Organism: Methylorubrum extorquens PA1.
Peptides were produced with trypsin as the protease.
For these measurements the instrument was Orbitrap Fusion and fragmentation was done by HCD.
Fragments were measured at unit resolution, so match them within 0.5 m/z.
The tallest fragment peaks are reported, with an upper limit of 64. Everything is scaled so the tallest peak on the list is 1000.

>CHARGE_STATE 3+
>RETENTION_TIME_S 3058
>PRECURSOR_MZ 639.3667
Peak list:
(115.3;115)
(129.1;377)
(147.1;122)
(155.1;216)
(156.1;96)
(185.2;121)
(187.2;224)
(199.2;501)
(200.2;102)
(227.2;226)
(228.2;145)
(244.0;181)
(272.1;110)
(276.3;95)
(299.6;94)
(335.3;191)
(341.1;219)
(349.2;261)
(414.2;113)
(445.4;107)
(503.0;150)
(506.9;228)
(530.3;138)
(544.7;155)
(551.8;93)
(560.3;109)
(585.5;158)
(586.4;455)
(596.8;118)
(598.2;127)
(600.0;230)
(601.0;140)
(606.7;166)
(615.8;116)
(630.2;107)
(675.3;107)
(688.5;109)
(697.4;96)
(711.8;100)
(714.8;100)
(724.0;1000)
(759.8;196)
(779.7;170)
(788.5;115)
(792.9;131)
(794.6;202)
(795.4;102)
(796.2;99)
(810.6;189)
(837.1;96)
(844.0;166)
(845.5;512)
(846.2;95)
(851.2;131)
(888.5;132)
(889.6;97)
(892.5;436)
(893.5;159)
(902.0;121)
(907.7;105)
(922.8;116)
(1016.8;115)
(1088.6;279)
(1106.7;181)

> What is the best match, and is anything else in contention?
1. IINEPTAAALAYGLDKKK (prob. 99%)

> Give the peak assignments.
724.0	y14²⁺
845.5	y16²⁺
199.2	a2
129.1	y1-H2O
227.2	b2
341.1	b3
810.6	b8
1106.7	y10
147.1	y1
902.0	y17²⁺
788.5	y15²⁺
688.5	y6
675.3	y13²⁺

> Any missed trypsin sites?
2 (after K16 and K17).

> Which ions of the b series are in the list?
b2, b3 and b8.

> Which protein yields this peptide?
Chaperone protein DnaK (dnaK, A9W6R7), residues 168 to 185.